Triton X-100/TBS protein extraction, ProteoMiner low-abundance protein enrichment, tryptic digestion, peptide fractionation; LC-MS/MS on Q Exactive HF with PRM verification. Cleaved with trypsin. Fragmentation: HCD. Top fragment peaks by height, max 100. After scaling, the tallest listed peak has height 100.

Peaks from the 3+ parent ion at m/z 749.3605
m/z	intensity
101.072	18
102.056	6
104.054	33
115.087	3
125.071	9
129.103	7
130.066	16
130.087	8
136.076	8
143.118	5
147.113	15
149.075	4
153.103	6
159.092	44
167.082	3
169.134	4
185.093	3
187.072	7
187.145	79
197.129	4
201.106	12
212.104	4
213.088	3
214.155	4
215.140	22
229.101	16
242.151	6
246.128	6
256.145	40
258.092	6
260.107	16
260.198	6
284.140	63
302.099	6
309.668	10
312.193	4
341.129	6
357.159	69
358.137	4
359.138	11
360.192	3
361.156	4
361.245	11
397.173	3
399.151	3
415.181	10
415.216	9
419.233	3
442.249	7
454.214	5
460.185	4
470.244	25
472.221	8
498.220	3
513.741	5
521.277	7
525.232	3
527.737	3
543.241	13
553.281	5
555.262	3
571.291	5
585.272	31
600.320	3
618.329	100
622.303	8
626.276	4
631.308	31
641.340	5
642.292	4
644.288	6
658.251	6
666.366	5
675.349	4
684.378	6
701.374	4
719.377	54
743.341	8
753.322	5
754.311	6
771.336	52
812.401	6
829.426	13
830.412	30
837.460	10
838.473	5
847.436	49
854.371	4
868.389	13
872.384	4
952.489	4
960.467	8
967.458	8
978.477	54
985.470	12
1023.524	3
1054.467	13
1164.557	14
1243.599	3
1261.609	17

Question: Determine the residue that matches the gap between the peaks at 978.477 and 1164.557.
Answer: The gap is 186.080, which matches tryptophan (W), residue mass 186.079.

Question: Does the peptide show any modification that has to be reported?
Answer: Yes (carbamidomethylation on C16).

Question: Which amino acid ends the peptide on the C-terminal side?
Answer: Lysine (K)

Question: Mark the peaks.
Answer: y1 +K (147.113); y2 +I (260.198); y3 +T (361.245); y4 +C[Carbamidomethyl] (521.277); y5 +P (618.329); y5 2+ (309.668); y6 +T (719.377); y6 2+ (360.192); y7 +Q (847.436); y8 +M (978.477); y9 +W (1164.557); y10 +P (1261.609); y10 2+ (631.308); b2 +TL (215.140); b3 +P (312.193); b5 +MQ (571.291); b6 +I (684.378); b9 +DGE (985.470); y1-H2O (129.103); y1-NH3 (130.087); y5-H2O (600.320); y7-H2O (829.426); y7-NH3 (830.412); y7-H2O 2+ (415.216); y8-H2O (960.467); y10-H2O (1243.599); y10-H2O 2+ (622.303); b2-H2O (197.129); b5-H2O (553.281); b6-H2O (666.366); b9-H2O (967.458); a2 (187.145); internal GE (187.072); internal PM-CO (201.106); internal QI-CO (214.155); internal PM (229.101); internal QI (242.151); internal PW-CO (256.145); internal PC[Carbamidomethyl] (258.092); internal MQ (260.107); internal PW (284.140); internal DGE (302.099); internal TPC[Carbamidomethyl]-H2O (341.129); internal PMQ (357.159); internal TPC[Carbamidomethyl] (359.138); internal MQT (361.156); internal DGEP (399.151); internal PWM (415.181); internal TPC[Carbamidomethyl]T (460.185); internal LPMQ (470.244); internal PC[Carbamidomethyl]TI (472.221); internal PWMQ (543.241); internal PMQID (585.272); internal PMQIDG (642.292); internal PWMQT (644.288); imm(Q) (101.072); imm(E) (102.056); imm(M) (104.054); imm(W) (159.092)

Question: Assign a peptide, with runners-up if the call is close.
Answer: TLPMQIDGEPWMQTPC[Carbamidomethyl]TIK
Probability correct: 99%

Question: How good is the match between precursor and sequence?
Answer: A theoretical m/z of 749.3600 puts the error at +0.7 ppm.

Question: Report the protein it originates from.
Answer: Diacylglycerol kinase alpha (DGKA, P23743), residues 692 to 710.

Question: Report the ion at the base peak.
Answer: That's y5 at m/z 618.329, in other words the last 5 residues (PCTIK), charge 1+.

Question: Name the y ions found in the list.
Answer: y1, y2, y3, y4, y5, y6, y7, y8, y9 and y10.